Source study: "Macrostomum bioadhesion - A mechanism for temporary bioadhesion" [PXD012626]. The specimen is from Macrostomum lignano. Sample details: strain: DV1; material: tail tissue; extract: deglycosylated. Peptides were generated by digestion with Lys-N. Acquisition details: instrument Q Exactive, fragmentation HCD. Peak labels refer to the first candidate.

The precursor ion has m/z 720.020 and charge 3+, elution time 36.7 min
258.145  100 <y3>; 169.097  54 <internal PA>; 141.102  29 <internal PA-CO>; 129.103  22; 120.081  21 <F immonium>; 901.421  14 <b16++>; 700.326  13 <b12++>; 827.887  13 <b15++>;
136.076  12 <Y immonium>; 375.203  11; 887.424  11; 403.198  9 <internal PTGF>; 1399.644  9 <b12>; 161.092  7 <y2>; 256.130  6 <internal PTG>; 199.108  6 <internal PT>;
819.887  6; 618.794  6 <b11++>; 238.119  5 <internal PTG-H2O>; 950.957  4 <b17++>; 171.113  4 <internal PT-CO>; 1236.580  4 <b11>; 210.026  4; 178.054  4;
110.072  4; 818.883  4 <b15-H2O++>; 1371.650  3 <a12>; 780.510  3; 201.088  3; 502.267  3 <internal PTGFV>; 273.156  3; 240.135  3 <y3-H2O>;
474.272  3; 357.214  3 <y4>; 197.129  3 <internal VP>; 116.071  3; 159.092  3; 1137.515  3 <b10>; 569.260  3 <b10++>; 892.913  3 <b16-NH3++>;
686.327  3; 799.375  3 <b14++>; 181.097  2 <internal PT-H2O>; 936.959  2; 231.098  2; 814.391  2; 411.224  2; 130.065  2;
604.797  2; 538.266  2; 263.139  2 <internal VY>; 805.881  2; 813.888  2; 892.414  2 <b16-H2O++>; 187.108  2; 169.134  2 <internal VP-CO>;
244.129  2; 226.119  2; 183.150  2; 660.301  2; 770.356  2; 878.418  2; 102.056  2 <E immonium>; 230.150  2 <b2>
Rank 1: KTC[Carbamidomethyl]GGAYRNEVYPTGFVPAA 90%
Mods: carbamidomethylation on C3
Molecular formula: C96H144N26O29S
Bond coverage: 9 of 19
From protein: WSC domain-containing protein (BOX15_Mlig001756g3, A0A267ESG6)
Organism: Macrostomum lignano
Observed mass: 2157.038 Da
Stretches of unproven order: K1-T2, C3-E10, P13-T14